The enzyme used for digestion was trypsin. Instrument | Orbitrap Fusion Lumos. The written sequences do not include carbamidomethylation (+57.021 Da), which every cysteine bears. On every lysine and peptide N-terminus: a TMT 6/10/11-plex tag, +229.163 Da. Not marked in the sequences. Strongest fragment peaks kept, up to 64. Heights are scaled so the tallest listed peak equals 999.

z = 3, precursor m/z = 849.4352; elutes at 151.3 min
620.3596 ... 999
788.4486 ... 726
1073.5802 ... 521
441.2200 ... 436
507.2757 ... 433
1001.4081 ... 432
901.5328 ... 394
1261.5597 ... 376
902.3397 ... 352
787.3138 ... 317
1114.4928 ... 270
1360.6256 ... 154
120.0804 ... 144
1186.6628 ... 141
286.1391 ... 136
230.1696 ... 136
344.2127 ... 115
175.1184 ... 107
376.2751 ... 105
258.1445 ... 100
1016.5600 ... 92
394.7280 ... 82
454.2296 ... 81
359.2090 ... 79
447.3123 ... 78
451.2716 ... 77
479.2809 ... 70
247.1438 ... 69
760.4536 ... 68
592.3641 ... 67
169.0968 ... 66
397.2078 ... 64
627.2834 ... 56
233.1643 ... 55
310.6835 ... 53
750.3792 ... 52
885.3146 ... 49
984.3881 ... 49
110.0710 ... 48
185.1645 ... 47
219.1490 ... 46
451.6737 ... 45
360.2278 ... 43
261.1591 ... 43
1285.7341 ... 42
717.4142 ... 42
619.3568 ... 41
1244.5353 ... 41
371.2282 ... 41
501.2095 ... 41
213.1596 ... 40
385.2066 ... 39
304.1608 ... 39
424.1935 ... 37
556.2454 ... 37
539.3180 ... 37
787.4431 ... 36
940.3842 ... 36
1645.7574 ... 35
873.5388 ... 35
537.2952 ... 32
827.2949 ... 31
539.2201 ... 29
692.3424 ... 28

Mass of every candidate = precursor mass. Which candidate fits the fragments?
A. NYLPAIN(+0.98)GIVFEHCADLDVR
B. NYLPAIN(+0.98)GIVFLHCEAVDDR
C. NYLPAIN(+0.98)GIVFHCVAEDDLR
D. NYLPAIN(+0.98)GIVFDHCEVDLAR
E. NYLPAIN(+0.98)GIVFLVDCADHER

E
Matched fragment ions of the b and y series: 15 for A, 17 for B, 15 for C, 15 for D and 24 for E.

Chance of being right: 0.99
Peak identities: 110.0710 Imm-H; 120.0804 Imm-F; 169.0968 internal PA; 175.1184 y1; 185.1645 internal IV-CO; 213.1596 internal IV; 219.1490 internal VF-CO; 230.1696 intact tag; 233.1643 internal FL-CO; 247.1438 internal VF; 261.1591 internal FL; 286.1391 internal IN(+0.98)G; 304.1608 y2; 344.2127 b1; 360.2278 internal IVF; 385.2066 internal N(+0.98)GIV; 397.2078 internal PAIN(+0.98); 424.1935 y3-NH3; 441.2200 y3; 451.6737 y7++; 454.2296 internal PAIN(+0.98)G; 479.2809 a2; 501.2095 y8++; 507.2757 b2; 539.2201 y4-NH3; 556.2454 y4; 592.3641 a3; 620.3596 b3; 627.2834 y5; 717.4142 b4; 760.4536 a5; 787.3138 y6; 788.4486 b5; 873.5388 a6; 885.3146 y7-NH3; 901.5328 b6; 902.3397 y7; 984.3881 y8-NH3; 1001.4081 y8; 1016.5600 b7; 1073.5802 b8; 1114.4928 y9; 1186.6628 b9; 1244.5353 y10-NH3; 1261.5597 y10; 1285.7341 b10; 1360.6256 y11; 1645.7574 y14